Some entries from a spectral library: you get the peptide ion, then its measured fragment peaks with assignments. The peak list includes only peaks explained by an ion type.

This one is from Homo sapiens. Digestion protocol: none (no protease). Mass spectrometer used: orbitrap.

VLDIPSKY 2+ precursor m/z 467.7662
- 70.065	10 <imm(P)>
- 72.081	77 <imm(V)>
- 84.082	7 <imm(K-NH3)>
- 86.097	62 <imm(L/I)>
- 136.076	8 <imm(Y)>
- 157.097	1 <PS-CO internal>
- 182.081	3 <y1>
- 185.093	7 <PS internal>
- 185.165	83 <a2>
- 198.123	2 <SK-H2O internal>
- 201.123	8 <LD-CO internal>
- 213.160	24 <b2>
- 216.134	14 <SK internal>
- 229.117	5 <LD internal>
- 293.149	2 <y2-NH3>
- 295.175	3 <PSK-H2O internal>
- 310.175	22 <y2>
- 313.187	54 <PSK internal>
- 328.186	39 <b3>
- 397.209	9 <y3>
- 426.271	1 <IPSK internal>
- 476.249	7 <y4-H2O>
- 494.260	100 <y4>
- 607.345	16 <y5>
- 722.371	22 <y6>
- 835.452	10 <y7>
Match confidence: 99%